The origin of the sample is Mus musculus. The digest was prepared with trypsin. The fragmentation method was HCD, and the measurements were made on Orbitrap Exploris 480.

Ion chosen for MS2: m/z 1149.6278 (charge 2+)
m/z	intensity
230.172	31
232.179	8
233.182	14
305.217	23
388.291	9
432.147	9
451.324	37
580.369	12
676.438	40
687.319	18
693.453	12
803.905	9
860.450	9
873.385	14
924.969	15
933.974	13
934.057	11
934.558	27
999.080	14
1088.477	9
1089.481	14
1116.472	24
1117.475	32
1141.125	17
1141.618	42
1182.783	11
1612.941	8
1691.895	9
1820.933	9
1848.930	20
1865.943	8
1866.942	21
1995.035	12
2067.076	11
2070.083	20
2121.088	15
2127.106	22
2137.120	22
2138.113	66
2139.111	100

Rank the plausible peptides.
(+42.01)-MEEVRGENEGK(+304.21)LEK(+304.21)
Est. probability: 99%
Lower-ranked matches: none close

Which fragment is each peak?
{"305.22": "tag ion", "432.15": "b3", "451.32": "y1", "580.37": "y2", "687.32": "b5", "693.45": "y3", "873.39": "b7", "934.06": "y11++", "1088.48": "a9", "1116.47": "b9", "1117.48": "b9 13C", "1182.78": "y5"}

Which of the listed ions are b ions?
b3, b5, b7 and b9.

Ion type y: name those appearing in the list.
y1, y2, y3, y5 and y11.

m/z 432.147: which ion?
The identity of the m/z 432.147 peak is b3: the first 3 residues (MEE), charge 1+.

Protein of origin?
Transcription elongation factor A protein-like 3 (Tceal3, Q8R0A5), residues 1 to 14; the same sequence is also encoded elsewhere (other genes: 1).